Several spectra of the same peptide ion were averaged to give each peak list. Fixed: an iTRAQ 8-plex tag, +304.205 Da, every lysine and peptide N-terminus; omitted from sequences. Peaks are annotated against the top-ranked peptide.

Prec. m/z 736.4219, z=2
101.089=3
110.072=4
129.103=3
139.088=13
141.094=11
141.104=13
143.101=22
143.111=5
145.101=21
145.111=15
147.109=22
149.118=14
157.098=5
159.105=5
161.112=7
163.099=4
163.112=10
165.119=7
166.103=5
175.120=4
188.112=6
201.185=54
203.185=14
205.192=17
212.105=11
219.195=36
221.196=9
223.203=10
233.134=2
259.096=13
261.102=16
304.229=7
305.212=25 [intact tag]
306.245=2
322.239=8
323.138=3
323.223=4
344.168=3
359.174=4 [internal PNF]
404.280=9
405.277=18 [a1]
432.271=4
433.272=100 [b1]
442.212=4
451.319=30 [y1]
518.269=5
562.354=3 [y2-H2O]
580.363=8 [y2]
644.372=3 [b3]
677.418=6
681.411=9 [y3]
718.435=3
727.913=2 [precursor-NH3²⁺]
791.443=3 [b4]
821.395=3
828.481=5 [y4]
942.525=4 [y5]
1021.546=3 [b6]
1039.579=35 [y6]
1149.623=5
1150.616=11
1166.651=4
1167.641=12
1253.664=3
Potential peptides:
1. QPNFTEK: 99%
Modifications: only the fixed ones
Chemical formula: C52[13C]14H106N16[15N]2O19
Monoisotopic mass: 1470.8292 Da
Matched intensity: 35%
Bond coverage: 6 of 6
Protein match: Pyruvate dehydrogenase E1 component (aceE, P0AFG8)
Organism: Escherichia coli
Stretches of unproven order: none

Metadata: Organism: Escherichia coli. Fragmentation by HCD.